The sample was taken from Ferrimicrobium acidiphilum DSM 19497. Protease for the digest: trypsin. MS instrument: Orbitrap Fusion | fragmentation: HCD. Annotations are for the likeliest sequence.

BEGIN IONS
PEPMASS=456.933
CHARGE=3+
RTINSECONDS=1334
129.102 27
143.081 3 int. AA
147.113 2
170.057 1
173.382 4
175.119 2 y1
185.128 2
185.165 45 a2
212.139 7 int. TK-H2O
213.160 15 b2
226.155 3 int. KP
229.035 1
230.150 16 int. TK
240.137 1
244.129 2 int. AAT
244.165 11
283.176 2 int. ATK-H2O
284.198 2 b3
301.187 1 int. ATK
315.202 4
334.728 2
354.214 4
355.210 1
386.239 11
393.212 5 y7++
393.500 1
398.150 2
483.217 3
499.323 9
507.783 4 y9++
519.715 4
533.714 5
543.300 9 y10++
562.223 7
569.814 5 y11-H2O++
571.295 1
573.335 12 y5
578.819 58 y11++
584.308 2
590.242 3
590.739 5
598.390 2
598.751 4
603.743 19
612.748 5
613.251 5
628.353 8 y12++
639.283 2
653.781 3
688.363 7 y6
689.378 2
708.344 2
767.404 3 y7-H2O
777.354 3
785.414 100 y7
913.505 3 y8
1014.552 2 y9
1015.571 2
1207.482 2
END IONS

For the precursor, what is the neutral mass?
The neutral mass is 1367.777 Da, from (m/z − 1.00728) × 3.

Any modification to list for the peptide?
Yes. To report: deamidation on N8.

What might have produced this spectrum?
1. LVAATKPN[+0.9840]DIVAR 99%

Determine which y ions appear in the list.
y1, y5, y6, y7, y8, y9, y10, y11 and y12.

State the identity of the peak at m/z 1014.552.
The ion observed at m/z 1014.552 is y9. It represents the last 9 residues (TKPNDIVAR), charge 1+.

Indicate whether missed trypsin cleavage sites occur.
No missed sites.

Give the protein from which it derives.
Cyclic di-GMP phosphodiesterase Gmr (gmr5, A0A0D8FU03), residues 437 to 449.